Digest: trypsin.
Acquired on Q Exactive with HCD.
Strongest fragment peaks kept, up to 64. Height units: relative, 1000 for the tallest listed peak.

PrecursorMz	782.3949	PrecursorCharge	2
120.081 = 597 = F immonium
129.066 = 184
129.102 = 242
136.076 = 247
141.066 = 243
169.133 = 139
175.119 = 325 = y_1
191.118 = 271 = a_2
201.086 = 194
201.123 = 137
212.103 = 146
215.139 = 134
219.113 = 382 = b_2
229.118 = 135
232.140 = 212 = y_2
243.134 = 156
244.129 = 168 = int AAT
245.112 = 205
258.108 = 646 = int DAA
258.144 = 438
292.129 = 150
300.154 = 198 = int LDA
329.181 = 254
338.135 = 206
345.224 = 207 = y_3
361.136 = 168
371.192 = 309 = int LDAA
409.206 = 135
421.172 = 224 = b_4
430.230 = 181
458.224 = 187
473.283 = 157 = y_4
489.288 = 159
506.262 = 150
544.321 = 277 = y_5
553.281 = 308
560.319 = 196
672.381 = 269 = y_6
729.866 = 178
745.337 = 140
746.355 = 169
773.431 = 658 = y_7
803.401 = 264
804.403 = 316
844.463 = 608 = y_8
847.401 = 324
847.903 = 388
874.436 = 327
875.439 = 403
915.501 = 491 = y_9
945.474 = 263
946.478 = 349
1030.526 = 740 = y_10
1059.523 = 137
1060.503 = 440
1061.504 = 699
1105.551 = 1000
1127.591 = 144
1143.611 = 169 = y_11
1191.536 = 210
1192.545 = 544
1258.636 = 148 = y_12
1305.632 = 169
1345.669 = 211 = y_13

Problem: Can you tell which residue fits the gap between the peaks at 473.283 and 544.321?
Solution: The gap is 71.038, which matches alanine (A), residue mass 71.037.

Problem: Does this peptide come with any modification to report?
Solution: No.

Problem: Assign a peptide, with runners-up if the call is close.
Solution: FASDLDAATQAQLGR (0.99)

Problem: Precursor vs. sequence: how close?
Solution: From the calculated m/z, 782.3917, an error of +4.1 ppm follows.